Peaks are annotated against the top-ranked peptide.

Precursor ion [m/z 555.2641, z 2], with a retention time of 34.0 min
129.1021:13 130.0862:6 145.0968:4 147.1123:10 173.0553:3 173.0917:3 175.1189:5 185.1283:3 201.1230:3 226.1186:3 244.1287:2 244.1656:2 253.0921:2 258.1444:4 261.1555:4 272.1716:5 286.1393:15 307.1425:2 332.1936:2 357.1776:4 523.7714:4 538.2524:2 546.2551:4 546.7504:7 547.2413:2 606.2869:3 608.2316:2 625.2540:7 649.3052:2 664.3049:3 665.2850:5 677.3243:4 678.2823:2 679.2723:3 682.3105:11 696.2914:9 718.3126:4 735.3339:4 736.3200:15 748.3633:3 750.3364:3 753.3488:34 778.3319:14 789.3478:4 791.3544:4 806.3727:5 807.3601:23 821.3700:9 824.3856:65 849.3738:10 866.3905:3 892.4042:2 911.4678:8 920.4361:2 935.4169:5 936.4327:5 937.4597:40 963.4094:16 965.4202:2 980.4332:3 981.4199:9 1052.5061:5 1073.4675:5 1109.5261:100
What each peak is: 147.1123 (y_1 +K), 261.1555 (y_2 +N), 332.1936 (y_3 +A), 682.3105 (y_6 +QAE[Cation:Na]), 753.3488 (y_7 +A), 824.3856 (y_8 +A), 937.4597 (y_9 +I), 1052.5061 (y_10 +D), 173.0553 (b_2 +GD), 286.1393 (b_3 +I), 357.1776 (b_4 +A), 778.3319 (b_8), 849.3738 (b_9 +A), 963.4094 (b_10 +N), 129.1021 (y_1-H2O), 130.0862 (y_1-NH3), 244.1287 (y_2-NH3), 664.3049 (y_6-H2O), 665.2850 (y_6-NH3), 735.3339 (y_7-H2O), 736.3200 (y_7-NH3), 806.3727 (y_8-H2O), 807.3601 (y_8-NH3), 920.4361 (y_9-NH3), 258.1444 (a_3), 750.3364 (a_8), 821.3700 (a_9), 935.4169 (a_10), 546.2551 (precursor-H2O 2+), 546.7504 (precursor-NH3 2+), 185.1283 (internal-IA)
Rank 1: GDIAAQAEANK plus a sodium ion in place of a proton (+21.982 Da), site not determined 0.90
Protein match: aconitate hydratase (g.37025, A0A1B6G2I2)
Neutral mass: 1108.514 Da

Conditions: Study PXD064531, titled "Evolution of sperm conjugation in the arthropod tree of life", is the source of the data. Conditions of this sample: organism: Cuerna striata; material: spermatostyles (pooled from several males); extract: SDS-PAGE gel slice, in-gel tryptic digest; fraction: gel slice 2. Digest: trypsin. Instrument | Orbitrap Fusion Lumos.